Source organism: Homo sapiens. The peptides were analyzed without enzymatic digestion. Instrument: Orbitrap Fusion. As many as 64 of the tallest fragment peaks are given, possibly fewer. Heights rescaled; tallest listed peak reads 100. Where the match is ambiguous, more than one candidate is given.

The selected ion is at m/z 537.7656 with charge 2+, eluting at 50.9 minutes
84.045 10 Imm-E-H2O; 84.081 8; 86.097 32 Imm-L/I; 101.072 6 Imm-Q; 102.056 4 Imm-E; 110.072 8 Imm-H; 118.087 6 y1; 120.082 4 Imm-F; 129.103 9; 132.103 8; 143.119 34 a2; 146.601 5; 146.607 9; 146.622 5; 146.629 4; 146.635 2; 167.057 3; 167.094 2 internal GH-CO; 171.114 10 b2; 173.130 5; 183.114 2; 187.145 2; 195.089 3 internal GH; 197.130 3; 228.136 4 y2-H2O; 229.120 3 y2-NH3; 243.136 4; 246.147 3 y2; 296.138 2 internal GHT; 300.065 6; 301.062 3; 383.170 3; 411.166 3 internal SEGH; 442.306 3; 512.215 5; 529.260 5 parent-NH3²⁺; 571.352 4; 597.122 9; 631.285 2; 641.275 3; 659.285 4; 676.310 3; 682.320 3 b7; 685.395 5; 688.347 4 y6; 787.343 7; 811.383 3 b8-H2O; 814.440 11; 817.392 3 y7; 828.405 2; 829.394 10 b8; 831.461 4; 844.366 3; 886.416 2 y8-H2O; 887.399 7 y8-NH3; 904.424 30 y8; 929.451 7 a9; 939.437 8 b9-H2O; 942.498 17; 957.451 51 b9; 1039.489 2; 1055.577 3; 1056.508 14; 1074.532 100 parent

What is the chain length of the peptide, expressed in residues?
A total of 10 residues.

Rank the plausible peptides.
GLSEGHTFQV
ID confidence: high
Other contenders: nothing close
Probable co-eluting peptide: KISIENEQL, 2+, precursor 537.30. Ions: y1 = 132.103, b4 = 442.306, b5 = 571.352, b6 = 685.395, b7 = 814.440, b8 = 942.498